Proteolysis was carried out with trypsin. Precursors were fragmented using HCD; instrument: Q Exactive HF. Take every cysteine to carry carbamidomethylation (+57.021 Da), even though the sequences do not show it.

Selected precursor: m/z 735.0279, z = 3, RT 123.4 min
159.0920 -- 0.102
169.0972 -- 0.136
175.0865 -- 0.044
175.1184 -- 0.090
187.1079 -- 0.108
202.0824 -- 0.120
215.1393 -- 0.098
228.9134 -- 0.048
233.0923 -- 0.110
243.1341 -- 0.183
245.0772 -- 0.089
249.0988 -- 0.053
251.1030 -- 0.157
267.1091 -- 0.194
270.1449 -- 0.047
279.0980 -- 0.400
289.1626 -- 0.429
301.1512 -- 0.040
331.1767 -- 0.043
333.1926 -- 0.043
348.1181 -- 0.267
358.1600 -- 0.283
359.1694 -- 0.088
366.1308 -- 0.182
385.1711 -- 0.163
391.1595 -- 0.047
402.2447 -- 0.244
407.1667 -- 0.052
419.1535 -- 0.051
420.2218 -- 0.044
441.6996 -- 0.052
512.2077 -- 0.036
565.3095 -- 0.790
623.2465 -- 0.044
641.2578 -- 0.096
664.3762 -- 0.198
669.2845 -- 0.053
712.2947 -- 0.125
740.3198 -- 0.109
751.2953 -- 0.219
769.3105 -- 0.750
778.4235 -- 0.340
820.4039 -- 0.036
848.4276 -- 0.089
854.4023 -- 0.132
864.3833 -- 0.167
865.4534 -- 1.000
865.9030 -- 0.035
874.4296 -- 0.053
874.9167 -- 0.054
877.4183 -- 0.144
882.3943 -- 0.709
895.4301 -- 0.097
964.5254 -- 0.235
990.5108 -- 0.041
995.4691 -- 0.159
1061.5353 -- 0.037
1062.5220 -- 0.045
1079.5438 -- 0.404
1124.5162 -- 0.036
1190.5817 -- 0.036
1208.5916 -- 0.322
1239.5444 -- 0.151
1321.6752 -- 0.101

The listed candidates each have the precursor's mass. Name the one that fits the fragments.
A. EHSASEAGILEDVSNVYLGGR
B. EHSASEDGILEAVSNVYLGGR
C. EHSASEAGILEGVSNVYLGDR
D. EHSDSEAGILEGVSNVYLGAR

(A)

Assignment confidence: 99%
Fragment annotation:
- y(8), 865.4534
- y(5), 565.3095
- b(8), 769.3105
- b(9), 882.3943
- y(3), 289.1626
- y(10), 1079.5438
- y(7), 778.4235
- y(11), 1208.5916
- int LED, 358.1600
- y(4), 402.2447
- y(9), 964.5254
- b(8)-H2O, 751.2953
- y(6), 664.3762
- b(2), 267.1091
- int LE, 243.1341
- b(9)-H2O, 864.3833
- b(10), 995.4691
- b(12), 1239.5444
- int VS-H2O, 169.0972
- a(9), 854.4023
- b(7), 712.2947
- int SN, 202.0824
- int VS, 187.1079
- y(12), 1321.6752
- int LE-CO, 215.1393
- b(6), 641.2578
- y(1), 175.1184
- y(8)-NH3, 848.4276
- int ED, 245.0772
- b(2)-H2O, 249.0988
- b(4)-H2O, 407.1667
- b(9)^2, 441.6996
- y(10)-NH3, 1062.5220
- b(6)-H2O, 623.2465
- int VSN, 301.1512
- y(10)-H2O, 1061.5353
- b(5), 512.2077
- b(11), 1124.5162
- y(11)-H2O, 1190.5817